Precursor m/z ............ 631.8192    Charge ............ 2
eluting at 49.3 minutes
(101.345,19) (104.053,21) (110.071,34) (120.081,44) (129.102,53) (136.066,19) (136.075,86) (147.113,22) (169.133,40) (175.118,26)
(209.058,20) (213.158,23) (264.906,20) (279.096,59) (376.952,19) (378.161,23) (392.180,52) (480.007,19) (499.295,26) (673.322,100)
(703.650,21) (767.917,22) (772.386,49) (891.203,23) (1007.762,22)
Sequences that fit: {"YDLVVPEAGGSR": "very likely"}
PTMs: none
Chemical formula: C55H87N15O19
Calculated monoisotopic mass: 1261.6303 Da
Explained intensity: 46%
Protein: Plastocyanin-like domain-containing protein (NITMOv2_3660, A0A0K2GHG0)
Protein positions: 1156-1167
Protein's organism: Nitrospira moscoviensis
Order not fixed by the main ion series: Y1-D2, P6-S11
Ions assigned:
y1	175.12
y7	673.32
y8	772.39
b2	279.10
b3	392.18
internal LV	213.16
imm Y	136.08

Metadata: Material from Nitrospira moscoviensis was analysed. Sample details: run type: fraction series; strain: M-1; genome: NZ_CP011801.1; material: cells; medium: NOB mineral salts medium with nitrite; setting: membrane bioreactor, steady state; extract: soluble protein fraction, high pH reversed-phase fractionated; fraction: high pH fraction 8. The peptides result from digestion with trypsin. Tandem mass spectra were obtained on Q Exactive.